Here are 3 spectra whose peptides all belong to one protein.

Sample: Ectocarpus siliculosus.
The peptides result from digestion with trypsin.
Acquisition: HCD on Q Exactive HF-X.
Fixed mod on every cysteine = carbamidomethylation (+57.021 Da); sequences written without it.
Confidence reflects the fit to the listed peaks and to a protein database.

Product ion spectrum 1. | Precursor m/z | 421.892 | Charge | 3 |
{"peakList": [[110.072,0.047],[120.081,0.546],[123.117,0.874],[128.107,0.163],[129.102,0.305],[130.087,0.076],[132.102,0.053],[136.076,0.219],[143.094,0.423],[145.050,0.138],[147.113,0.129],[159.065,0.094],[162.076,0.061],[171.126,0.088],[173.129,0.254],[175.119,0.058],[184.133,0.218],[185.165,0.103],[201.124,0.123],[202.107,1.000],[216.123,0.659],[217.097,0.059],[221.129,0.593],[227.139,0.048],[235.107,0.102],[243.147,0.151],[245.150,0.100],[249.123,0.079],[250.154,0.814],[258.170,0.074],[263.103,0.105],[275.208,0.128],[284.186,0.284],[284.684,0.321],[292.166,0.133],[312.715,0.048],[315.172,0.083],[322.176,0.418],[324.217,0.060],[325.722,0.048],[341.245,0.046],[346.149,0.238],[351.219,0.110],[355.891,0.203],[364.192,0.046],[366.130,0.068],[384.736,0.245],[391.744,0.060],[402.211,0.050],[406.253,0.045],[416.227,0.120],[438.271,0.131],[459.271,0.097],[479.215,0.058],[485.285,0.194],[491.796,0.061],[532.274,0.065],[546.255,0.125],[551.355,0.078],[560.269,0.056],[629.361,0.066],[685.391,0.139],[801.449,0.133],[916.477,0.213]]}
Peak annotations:
120.08 F immonium
129.10 y(1)-18
130.09 y(1)-17
136.08 Y immonium
147.11 y(1)
173.13 a(2)
201.12 b(2)
275.21 y(2)
438.27 y(3)
532.27 y(8)(2+)
551.36 y(4)
801.45 y(6)
916.48 y(7)
Peptide: VTFDSYLYKK
Estimated confidence: very high

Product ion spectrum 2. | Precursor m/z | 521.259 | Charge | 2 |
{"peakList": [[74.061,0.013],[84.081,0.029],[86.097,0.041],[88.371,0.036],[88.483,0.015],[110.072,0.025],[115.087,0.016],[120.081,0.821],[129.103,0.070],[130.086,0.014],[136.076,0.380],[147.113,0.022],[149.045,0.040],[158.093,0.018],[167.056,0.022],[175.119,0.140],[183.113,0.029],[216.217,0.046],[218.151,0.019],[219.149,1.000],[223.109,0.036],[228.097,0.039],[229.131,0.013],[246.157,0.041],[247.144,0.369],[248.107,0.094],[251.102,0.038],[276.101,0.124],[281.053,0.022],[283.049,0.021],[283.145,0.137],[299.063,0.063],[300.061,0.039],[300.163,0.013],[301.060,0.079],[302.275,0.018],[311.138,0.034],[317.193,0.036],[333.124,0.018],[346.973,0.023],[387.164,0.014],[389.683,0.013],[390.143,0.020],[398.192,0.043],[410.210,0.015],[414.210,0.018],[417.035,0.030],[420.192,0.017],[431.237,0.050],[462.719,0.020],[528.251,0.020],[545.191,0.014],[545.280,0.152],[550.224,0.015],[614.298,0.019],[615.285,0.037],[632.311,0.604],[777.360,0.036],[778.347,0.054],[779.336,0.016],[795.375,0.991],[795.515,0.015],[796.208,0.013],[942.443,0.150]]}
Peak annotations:
120.08 F immonium
136.08 Y immonium
158.09 y(1)-17
175.12 y(1)
219.15 a(2)
223.11 int YS-28
229.13 b(2)-18
246.16 y(2)
247.14 b(2)
251.10 int YS
283.15 int FY-28
300.16 y(3)-17
311.14 int FY
317.19 y(3)
387.16 int SNNA
398.19 y(7)(2+)
410.21 b(3)
414.21 y(4)-17
431.24 y(4)
462.72 y(8)-18(2+)
528.25 y(5)-17
545.28 y(5)
614.30 y(6)-18
615.29 y(6)-17
632.31 y(6)
777.36 y(7)-18
778.35 b(7)-18
779.34 b(7)-17
795.38 y(7)
942.44 y(8)
Peptide: VFYSNNAAR
Estimated confidence: very high

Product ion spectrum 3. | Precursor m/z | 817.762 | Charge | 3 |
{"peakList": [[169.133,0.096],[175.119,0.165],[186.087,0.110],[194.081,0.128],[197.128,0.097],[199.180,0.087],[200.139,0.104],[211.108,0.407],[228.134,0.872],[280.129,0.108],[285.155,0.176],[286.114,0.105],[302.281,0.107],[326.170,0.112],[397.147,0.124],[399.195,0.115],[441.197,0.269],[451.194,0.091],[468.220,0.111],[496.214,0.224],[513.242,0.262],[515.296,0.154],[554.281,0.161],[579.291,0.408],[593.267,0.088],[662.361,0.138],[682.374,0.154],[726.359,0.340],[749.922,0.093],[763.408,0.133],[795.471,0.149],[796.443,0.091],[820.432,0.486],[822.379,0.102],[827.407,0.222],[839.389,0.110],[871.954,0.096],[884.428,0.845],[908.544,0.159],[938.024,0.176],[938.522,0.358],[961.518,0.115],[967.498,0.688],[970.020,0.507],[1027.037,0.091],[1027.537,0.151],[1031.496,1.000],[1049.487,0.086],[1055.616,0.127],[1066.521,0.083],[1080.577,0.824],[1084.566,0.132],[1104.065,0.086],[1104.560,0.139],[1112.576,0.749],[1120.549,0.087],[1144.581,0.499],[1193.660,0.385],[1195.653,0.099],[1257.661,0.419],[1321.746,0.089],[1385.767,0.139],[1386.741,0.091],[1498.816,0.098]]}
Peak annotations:
169.13 int PV-28
175.12 y(1)
186.09 int QG
197.13 int PV
200.14 a(2)
211.11 b(2)-17
228.13 b(2)
285.16 b(3)
286.11 int GNN
326.17 int PVE
399.20 b(4)
441.20 int PVED
496.21 b(5)-17
513.24 b(5)
515.30 y(5)-64
554.28 int PVEDL
579.29 y(5)
593.27 b(6)-17
662.36 y(6)-64
682.37 int PVEDLK
726.36 y(6)
749.92 y(13)(2+)
763.41 y(7)-64
820.43 y(8)-64
827.41 y(7)
871.95 y(15)(2+)
884.43 y(8)
938.02 y(17)-64(2+)
938.52 y(17)-64(2+)+i
961.52 y(17)-17(2+)
967.50 y(9)-64
970.02 y(17)(2+)
1027.04 y(18)(2+)
1027.54 y(18)(2+)+i
1031.50 y(9)
1049.49 b(10)-17
1066.52 b(10)
1080.58 y(10)-64
1104.07 y(20)-17(2+)
1104.56 y(20)-17(2+)+i
1112.58 y(20)(2+)
1144.58 y(10)
1193.66 y(11)-64
1257.66 y(11)
1385.77 y(12)
Peptide: VQGNNPVEDLKLLFGTFGSLM(+15.99)R
Estimated confidence: very high

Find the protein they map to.
Geranylgeranyl diphosphate reductase, chloroplastic (GGR, D7FRX5).

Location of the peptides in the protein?
VFYSNNAAR (399-407), VTFDSYLYKK (422-431), VQGNNPVEDLKLLFGTFGSLMR (432-453).

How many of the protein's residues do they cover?
They cover 41 of 474 residues (9%).